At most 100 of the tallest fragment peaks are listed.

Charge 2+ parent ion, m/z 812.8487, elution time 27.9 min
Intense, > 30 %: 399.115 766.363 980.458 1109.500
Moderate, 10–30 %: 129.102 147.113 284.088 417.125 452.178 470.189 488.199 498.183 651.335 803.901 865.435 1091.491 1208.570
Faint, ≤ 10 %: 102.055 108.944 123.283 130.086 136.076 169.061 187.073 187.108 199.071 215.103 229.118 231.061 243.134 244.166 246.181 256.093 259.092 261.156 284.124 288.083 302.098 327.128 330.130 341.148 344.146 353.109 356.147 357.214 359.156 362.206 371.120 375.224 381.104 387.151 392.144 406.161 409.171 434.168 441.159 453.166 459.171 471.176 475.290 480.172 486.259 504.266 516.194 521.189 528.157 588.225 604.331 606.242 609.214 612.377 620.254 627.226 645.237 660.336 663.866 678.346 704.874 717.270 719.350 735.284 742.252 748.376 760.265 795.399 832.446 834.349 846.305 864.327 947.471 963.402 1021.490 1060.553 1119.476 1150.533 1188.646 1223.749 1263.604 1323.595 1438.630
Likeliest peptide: EGDDVEDVDFEEVK (0.99)
Modified residues: none; Elemental formula: C68H101N15O31; Precursor error: +2.5 ppm; Explained intensity: 72%; Protein match: Chaperone protein DnaK (dnaK, F0RAD4); Taxon: Cellulophaga lytica; Order taken from the database: E1-G2
Fragment assignments: 1109.50 y9, 399.12 b4-H2O, 980.46 y8, 766.36 y6, 865.44 y7, 284.09 b3-H2O, 417.13 b4, 651.34 y5, 488.20 a5, 1091.49 y9-H2O, 1208.57 y10, 498.18 b5-H2O, 129.10 y1-H2O, 147.11 y1, 504.27 y4, 375.22 y3, 516.19 b5, 1323.60 y11, 246.18 y2, 521.19 int(DFEE), 357.21 y3-H2O, 288.08 int(GDD), 169.06 b2-H2O, 187.11 int(DV-CO), 627.23 b6-H2O, 229.12 int(VE), 344.15 int(DVE), 130.09 y1-NH3, 102.06 a1, 459.17 int(DDVE), 742.25 b7-H2O, 302.10 b3, 645.24 b6, 231.06 int(DD), 387.15 int(GDDV), 330.13 int(DDV), 760.27 b7, 1438.63 y12, 406.16 int(FEE), 215.10 int(DV), 392.14 int(DFE), 187.07 b2, 259.09 int(EE), 486.26 y4-H2O

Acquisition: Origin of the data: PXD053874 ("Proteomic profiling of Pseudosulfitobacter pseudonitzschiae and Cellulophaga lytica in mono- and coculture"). Species listed for the study: Cellulophaga lytica and Pseudosulfitobacter pseudonitzschiae. Recorded for this sample: material: cells from agar colonies; medium: RMAR agar (1.2% agar). Proteins were digested with trypsin. Which instrument and fragmentation? Orbitrap Exploris 480 and HCD.